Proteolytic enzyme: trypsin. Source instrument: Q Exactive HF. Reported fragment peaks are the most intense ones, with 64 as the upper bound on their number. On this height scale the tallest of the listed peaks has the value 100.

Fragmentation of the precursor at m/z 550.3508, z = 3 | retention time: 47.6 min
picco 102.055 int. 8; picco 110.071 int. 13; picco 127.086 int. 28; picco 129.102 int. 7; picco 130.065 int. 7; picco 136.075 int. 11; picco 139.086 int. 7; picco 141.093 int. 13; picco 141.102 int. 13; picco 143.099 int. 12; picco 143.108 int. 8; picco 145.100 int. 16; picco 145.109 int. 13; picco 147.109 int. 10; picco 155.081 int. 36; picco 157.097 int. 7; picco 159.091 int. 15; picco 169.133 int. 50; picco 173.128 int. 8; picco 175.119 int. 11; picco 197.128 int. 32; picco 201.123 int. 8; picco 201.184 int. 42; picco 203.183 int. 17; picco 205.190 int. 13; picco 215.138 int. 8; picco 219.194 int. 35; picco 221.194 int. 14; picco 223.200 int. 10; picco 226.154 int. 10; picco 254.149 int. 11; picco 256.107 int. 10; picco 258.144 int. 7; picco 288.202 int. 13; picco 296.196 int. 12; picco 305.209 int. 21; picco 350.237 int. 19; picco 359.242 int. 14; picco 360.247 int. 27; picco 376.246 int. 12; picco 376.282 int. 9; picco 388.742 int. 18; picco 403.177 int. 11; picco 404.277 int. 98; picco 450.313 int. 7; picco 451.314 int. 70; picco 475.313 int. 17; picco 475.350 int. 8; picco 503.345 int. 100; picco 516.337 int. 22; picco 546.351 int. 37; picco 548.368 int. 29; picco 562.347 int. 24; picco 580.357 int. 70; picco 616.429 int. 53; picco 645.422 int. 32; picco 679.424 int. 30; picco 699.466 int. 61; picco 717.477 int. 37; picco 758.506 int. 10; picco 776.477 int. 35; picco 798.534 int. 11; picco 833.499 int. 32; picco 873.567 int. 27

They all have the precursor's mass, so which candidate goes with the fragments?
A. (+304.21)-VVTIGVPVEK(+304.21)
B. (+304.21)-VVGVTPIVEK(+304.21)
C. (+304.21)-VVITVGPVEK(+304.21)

C ((+304.21)-VVITVGPVEK(+304.21)).

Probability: 99%
Annotated peaks: b2 (503.345) | b1 (404.277) | y1 (451.314) | y2 (580.357) | b4-H2O (699.466) | b3 (616.429) | internal PV-CO (169.133) | b4 (717.477) | internal GP (155.081) | y4 (776.477) | internal PV (197.128) | y5 (833.499) | y3 (679.424) | internal GP-CO (127.086) | b6 (873.567) | y2-H2O (562.347) | whole tag (305.209) | y4²⁺ (388.742) | b5-H2O (798.534) | internal VGP (254.149) | a1 (376.282) | internal TV-CO (173.128) | Imm-E (102.055) | internal TV (201.123) | internal IT (215.138) | a2 (475.350) | internal VG-CO (129.102) | internal TVG (258.144) | internal VG (157.097)